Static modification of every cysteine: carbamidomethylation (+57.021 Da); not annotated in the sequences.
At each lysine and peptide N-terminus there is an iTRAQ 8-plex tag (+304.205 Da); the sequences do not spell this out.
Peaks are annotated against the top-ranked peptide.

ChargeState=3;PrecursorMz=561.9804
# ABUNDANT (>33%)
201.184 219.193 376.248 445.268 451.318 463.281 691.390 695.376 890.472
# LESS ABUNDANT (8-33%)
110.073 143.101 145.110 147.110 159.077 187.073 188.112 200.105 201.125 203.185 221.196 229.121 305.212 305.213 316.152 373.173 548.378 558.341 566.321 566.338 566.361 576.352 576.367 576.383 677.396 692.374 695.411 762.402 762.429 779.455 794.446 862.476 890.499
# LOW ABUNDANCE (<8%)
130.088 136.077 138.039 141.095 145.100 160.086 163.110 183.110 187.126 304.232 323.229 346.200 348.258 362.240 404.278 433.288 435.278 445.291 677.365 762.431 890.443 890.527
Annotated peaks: 691.39 b4; 463.28 b2; 376.25 b1; 695.38 y3; 451.32 y1; 445.27 b2-H2O; 890.50 b6; 762.43 b5; 566.34 y2; 794.45 y4; 305.21 tag ion; 201.13 internal-SI; 316.15 internal-SID; 576.37 b3; 548.38 a3; 677.37 y3-H2O; 435.28 a2; 348.26 a1
Putative peptide: ASIDAQVEDK
Reliability: 99%
PTMs: only the fixed ones; Formula: C58[13C]14H122N18[15N]2O25; Monoisotopic mass: 1682.9300 Da; Precursor mass error: -6.3 ppm; Intensity explained: 49%; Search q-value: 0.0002; From protein: Elongation factor Ts, mitochondrial (EFTS, A0A445D3C0); Position in protein: 649-658; Species: Arachis hypogaea; Measured neutral mass: 1682.919 Da; Order not fixed by the main ion series: none

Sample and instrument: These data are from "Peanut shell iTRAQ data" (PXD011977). The analysed material came from Arachis hypogaea. Protein cleavage by trypsin. Instrument | TripleTOF 5600.